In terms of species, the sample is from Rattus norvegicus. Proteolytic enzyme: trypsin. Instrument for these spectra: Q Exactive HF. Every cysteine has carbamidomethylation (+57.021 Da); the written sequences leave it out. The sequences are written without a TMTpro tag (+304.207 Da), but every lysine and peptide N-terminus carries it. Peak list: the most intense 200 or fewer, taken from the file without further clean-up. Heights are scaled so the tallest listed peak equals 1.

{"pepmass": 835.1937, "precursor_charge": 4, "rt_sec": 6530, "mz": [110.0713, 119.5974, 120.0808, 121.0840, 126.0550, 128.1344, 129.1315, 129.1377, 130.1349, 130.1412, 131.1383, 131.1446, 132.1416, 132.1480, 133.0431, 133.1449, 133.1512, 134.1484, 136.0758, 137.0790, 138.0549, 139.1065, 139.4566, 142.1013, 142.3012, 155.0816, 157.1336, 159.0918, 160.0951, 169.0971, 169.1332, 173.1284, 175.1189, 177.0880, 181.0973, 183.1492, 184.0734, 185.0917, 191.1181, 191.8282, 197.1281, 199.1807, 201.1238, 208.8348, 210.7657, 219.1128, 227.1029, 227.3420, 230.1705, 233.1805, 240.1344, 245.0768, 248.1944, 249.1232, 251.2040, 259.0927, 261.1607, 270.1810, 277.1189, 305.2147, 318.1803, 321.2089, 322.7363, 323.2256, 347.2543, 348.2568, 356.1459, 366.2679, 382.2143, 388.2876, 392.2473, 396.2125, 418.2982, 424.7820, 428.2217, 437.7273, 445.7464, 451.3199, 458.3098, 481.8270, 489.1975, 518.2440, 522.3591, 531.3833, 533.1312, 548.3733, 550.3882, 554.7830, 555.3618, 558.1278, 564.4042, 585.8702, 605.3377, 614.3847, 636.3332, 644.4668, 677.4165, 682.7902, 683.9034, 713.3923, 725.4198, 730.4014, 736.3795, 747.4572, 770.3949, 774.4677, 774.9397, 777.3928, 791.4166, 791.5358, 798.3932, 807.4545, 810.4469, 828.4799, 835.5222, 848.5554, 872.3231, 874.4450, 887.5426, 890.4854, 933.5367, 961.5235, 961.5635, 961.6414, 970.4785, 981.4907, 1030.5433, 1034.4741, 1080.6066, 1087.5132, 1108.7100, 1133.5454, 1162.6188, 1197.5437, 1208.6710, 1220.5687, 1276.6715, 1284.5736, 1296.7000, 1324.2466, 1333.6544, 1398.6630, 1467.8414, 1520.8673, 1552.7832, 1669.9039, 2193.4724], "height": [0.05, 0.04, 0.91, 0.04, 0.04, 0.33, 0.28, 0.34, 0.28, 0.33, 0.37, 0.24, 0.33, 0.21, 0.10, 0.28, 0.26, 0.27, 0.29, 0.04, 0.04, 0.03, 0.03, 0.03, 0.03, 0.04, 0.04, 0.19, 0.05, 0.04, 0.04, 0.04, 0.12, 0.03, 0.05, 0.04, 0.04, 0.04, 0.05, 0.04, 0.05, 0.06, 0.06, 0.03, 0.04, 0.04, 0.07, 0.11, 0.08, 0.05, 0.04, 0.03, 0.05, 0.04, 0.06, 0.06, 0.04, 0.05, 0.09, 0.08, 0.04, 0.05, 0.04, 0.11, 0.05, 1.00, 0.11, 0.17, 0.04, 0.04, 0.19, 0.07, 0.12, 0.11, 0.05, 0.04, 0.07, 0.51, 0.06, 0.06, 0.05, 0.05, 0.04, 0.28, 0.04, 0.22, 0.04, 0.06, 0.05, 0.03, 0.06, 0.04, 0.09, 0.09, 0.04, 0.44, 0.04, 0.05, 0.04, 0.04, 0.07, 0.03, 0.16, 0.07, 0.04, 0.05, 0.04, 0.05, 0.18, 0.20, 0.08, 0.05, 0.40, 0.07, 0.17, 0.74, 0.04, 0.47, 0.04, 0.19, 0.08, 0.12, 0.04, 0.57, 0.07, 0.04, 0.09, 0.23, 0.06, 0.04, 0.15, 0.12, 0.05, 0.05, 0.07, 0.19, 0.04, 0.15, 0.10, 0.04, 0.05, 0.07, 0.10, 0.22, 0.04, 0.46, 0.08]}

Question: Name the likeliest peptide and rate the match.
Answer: ILIFGLFEETALAAFLSYCPGM(+15.99)DVALR
Confidence in the match: 0.99

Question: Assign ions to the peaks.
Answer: y1 (175.12), y4 (458.31), y7 (777.39), y8 (874.45), y8^2+ (437.73), y9 (1034.47), y10 (1197.54), y11 (1284.57), b1 (418.30), b2 (531.38), b3 (644.47), b4 (791.54), b5 (848.56), b6 (961.64), b7 (1108.71), b10 (1467.84), y7-CH4SO (713.39), y8-CH4SO (810.45), y9-CH4SO (970.48), y10-CH4SO (1133.55), y11-CH4SO (1220.57), y12-CH4SO (1333.65), b11-H2O (1520.87), internal IFG (318.18), F immonium (120.08), C(cam) immonium (133.04), Y immonium (136.08), cleaved tag (305.21), reporter ion (128.13), reporter ion (129.13), reporter ion (129.14), reporter ion (130.13), reporter ion (130.14), reporter ion (131.14), reporter ion (131.14), reporter ion (132.14), reporter ion (132.15), reporter ion (133.14), reporter ion (133.15), reporter ion (134.15), F immonium isotope (121.08), Y immonium isotope (137.08)